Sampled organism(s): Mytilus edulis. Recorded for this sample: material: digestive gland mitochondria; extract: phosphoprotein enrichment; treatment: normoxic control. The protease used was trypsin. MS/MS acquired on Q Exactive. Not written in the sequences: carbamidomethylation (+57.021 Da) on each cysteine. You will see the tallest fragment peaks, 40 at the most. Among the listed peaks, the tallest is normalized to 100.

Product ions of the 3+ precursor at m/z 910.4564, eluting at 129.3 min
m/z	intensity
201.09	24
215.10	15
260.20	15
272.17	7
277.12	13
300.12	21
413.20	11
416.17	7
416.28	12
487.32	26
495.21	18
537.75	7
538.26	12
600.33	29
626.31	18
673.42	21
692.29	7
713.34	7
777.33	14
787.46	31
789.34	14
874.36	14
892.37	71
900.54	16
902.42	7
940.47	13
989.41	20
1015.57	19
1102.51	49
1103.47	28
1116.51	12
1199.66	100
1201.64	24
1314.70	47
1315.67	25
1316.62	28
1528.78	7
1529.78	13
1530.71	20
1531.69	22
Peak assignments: 201.09 [b2], 215.10 [VD internal], 260.20 [y2], 277.12 [EF internal], 300.12 [DPS internal], 413.20 [PSDI internal], 416.17 [KGDD internal], 416.28 [y4], 487.32 [y5], 495.21 [b9²⁺], 600.33 [y12²⁺], 673.42 [y7], 777.33 [b7], 787.46 [y8], 874.36 [b8-H2O], 892.37 [b8], 900.54 [y9], 989.41 [b9], 1015.57 [y10], 1102.51 [b10], 1199.66 [y12], 1314.70 [y13], 1528.78 [y15], 1529.78 [y15 13C], 1530.71 [b14]
Best hit: AEFEKGDDPLVDVDPSDINSVAGVLK (prob. 99%)
Bond coverage: 15 of 25
From protein: SRGAP (MEDL_34433, A0A8S3SLG4)
Organism: Mytilus edulis
Precursor neutral mass: 2728.347 Da